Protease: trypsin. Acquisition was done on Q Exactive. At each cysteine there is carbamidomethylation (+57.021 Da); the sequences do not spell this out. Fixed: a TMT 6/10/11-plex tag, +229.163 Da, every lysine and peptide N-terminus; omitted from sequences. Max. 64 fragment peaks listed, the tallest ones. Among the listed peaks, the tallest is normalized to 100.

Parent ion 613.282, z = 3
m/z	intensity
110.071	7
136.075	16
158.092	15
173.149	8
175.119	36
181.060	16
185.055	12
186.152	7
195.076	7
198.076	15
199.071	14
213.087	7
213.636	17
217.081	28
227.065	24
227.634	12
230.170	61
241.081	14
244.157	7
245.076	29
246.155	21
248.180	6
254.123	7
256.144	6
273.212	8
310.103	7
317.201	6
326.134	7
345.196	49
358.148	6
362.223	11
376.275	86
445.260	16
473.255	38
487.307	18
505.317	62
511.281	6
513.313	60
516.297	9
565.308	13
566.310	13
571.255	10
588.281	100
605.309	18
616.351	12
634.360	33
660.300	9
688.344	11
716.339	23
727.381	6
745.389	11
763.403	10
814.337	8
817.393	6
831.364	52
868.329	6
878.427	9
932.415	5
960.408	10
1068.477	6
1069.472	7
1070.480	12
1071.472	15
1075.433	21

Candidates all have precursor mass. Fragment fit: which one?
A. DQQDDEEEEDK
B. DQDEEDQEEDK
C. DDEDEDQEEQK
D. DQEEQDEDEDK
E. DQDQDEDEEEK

Chosen: E (DQDQDEDEEEK). For the b and y ions, the match counts are 8 for A, 5 for B, 2 for C, 4 for D and 12 for E.

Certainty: high
Marked peaks: 217.081 = internal DE-CO, 227.065 = internal DE-H2O, 230.170 = tag ion, 244.157 = y2-H2O++, 245.076 = internal DE, 317.201 = a1, 345.196 = b1, 376.275 = y1, 445.260 = a2, 473.255 = b2, 487.307 = y2-H2O, 505.317 = y2, 571.255 = b3-NH3, 588.281 = b3, 616.351 = y3-H2O, 634.360 = y3, 688.344 = a4, 716.339 = b4, 745.389 = y4-H2O, 763.403 = y4, 814.337 = b5-NH3, 831.364 = b5, 878.427 = y5, 932.415 = a6, 960.408 = b6, 1075.433 = b7